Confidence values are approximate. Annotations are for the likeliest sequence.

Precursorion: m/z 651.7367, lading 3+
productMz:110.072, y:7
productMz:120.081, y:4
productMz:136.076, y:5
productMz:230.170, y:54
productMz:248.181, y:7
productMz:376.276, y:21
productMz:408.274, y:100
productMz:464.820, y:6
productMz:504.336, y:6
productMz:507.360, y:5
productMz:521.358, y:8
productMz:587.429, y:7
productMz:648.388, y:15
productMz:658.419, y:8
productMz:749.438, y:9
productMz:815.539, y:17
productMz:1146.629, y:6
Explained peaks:
376.28	y1
504.34	y2
648.39	y4
749.44	y5
587.43	b1
815.54	b3
408.27	b3++
464.82	b4++
521.36	b5++
136.08	Y immonium
230.17	cleaved tag
Sequences that fit:
1. (tmt)-K(tmt)IDILYTGSQK(tmt), very strong, 99%
Modified residues: a TMT 6/10/11-plex tag on the N-terminus, a TMT 6/10/11-plex tag on K1 and a TMT 6/10/11-plex tag on K11; Monoisotopic mass: 1952.1915 Da; Precursor mass error: -1.7 ppm; Cleavages seen: 8 of 10; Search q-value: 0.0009; Protein: Alanine--glyoxylate aminotransferase (agxtb, Q6PHK4); Residues: 229-239; Protein's organism: Danio rerio; Termini: one end was not made by the enzyme; Order taken from the database: I2-D3, G8-S9

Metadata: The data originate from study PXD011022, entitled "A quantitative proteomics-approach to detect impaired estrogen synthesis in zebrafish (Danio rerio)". Organism(s): Danio rerio. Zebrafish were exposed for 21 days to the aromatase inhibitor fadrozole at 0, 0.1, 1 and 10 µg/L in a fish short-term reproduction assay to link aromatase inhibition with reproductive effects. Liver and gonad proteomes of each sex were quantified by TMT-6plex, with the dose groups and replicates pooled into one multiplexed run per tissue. Experimental condition: material: liver; time: 21 days exposure. The digestion used trypsin. Measurements were performed with Q Exactive as the instrument.